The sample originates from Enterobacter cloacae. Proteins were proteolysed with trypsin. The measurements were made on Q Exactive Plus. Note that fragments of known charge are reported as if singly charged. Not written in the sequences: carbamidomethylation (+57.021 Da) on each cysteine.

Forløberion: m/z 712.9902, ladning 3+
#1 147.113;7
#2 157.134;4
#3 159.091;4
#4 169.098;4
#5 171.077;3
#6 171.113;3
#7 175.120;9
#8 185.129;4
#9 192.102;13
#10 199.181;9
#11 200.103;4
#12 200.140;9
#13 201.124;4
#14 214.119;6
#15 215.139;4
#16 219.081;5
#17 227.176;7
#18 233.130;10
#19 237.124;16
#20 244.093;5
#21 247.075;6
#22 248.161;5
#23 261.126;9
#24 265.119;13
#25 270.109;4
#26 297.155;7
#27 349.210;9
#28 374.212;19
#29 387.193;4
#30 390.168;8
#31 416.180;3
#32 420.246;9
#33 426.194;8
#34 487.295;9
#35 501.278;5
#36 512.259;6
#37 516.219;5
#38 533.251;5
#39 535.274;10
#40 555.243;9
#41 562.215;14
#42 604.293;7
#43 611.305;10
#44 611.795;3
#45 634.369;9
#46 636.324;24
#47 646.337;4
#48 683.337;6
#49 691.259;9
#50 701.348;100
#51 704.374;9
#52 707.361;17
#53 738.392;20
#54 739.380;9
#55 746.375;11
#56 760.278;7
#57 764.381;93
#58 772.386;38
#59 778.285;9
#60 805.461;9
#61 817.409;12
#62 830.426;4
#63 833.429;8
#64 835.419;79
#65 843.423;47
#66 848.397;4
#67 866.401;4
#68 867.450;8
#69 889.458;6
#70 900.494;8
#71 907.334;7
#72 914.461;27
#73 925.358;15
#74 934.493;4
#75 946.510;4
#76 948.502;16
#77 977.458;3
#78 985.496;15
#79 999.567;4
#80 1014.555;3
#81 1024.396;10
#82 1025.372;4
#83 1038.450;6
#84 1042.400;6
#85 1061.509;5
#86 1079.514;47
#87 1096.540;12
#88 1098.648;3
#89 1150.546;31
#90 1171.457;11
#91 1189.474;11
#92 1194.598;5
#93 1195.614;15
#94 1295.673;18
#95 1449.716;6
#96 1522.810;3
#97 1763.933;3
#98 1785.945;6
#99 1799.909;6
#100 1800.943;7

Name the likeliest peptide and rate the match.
{"YTPYEGDESFLAGATDATTK": "near certain, 99%"}

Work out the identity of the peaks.
147.113 -> y1+ | 248.161 -> y2+ | 349.210 -> y3+ | 420.246 -> y4+ | 535.274 -> y5+ | 636.324 -> y6+ | 707.361 -> y7+ | 764.381 -> y8+ | 835.419 -> y9+ | 948.502 -> y10+ | 265.119 -> b2+ | 1042.400 -> b9+ | 1189.474 -> b10+ | 746.375 -> y8-H2O+ | 817.409 -> y9-H2O+ | 1024.396 -> b9-H2O+ | 1171.457 -> b10-H2O+ | 237.124 -> a2+ | 200.103 -> int AGA | 390.168 -> int PYE | 562.215 -> int PYEGD | 691.259 -> int PYEGDE

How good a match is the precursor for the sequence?
-2.2 ppm, based on a calculated m/z of 712.9918.

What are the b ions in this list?
b2, b9 and b10.

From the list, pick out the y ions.
y1, y2, y3, y4, y5, y6, y7, y8, y9 and y10.

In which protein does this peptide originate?
Formate acetyltransferase (WP5S18C02_16880, A0A6S5JQE4), residues 34 to 53; number of other genes with the same peptide: 1.